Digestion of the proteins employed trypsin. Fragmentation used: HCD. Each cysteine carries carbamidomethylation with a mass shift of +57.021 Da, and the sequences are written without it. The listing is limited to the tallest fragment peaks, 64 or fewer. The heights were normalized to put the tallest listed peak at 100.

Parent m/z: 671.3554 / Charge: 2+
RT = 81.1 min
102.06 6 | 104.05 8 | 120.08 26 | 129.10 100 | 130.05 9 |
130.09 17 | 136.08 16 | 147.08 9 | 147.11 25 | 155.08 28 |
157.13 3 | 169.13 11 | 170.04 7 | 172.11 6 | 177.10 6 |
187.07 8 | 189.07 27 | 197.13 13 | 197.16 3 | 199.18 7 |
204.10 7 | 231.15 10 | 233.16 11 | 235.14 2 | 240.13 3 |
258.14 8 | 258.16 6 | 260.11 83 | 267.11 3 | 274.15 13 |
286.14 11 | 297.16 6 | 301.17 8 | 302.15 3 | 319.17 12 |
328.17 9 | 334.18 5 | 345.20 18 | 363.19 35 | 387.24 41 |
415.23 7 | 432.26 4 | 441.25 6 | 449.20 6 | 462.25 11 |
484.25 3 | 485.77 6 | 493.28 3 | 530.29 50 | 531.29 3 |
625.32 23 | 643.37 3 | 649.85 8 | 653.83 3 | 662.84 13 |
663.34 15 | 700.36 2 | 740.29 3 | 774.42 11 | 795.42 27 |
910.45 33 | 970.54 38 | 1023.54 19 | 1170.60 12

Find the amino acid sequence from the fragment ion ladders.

At charge 2+, a precursor m/z of 671.3554 gives a neutral mass of 1340.696 Da.

Starting from water plus a proton (19.018), the y series reads from the C-terminus:
y1 147.11: +128.09 = K
y3 363.19: +216.08 = a gap that may be D + T, or E + S (this step gives no order)
y4 462.25: +99.06 = V
y5 625.32: +163.07 = Y
y7 795.42: +170.10 = a gap that may be A + V, or G + L/I (this step gives no order)
y8 910.45: +115.03 = D
y9 1023.54: +113.09 = L/I
y10 1170.60: +147.06 = F
Between the last y ion and the whole peptide (MH+): 171.10 = K with the terminal +43.01

Series: b; read from: N-terminus; start: a proton (1.007):
b1 172.11: +171.10 = K with the terminal +43.01
b2 319.17: +147.06 = F
b3 432.26: +113.09 = L/I

That gives [+43.0058]-KFLD[170.10]YV[216.08]K; these steps do not settle the rest. I and L are not distinguished.

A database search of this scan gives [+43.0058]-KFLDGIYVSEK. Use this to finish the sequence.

170.10 Da is GI, whose residues add up to 170.106.
216.08 Da is SE, whose residues add up to 216.075.
Whole peptide: calculated 1340.698 Da, measured 1340.696.

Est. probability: 99%
Fragment assignments:
mz,ion
147.11,y_1
363.19,y_3
462.25,y_4
625.32,y_5
795.42,y_7
910.45,y_8
1023.54,y_9
1170.60,y_10
172.11,b_1
319.17,b_2
432.26,b_3
129.10,y_1-H2O
130.09,y_1-NH3
258.14,y_2-H2O
301.17,b_2-H2O
302.15,b_2-NH3
415.23,b_3-NH3
662.84,prec-NH3++
286.14,internal LDG
334.18,internal GIY
449.20,internal DGIY
102.06,immonium E
120.08,immonium F
136.08,immonium Y
663.34,prec-NH3++ 13C